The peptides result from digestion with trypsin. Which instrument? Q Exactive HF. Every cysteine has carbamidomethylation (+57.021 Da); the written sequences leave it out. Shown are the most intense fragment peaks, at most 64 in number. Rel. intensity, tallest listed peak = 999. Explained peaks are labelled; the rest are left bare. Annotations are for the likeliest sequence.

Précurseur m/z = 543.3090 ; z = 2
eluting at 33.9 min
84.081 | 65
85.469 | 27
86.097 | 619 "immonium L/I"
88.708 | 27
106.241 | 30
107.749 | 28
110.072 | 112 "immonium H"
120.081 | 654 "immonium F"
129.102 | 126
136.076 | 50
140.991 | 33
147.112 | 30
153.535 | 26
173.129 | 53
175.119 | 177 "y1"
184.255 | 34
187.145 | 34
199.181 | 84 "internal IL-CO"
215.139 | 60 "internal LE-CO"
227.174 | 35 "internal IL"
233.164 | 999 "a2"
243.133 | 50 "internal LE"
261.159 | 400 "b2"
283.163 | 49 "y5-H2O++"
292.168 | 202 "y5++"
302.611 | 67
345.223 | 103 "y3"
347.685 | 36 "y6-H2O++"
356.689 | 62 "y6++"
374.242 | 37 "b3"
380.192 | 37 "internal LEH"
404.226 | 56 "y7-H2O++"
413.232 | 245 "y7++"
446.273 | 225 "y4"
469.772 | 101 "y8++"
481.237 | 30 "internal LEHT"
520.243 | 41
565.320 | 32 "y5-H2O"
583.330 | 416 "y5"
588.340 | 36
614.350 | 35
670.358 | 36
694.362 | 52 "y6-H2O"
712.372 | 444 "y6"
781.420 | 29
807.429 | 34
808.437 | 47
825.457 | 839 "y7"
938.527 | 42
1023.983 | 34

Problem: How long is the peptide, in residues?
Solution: Residues: 9.

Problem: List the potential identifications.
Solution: FILEHTGIR 99%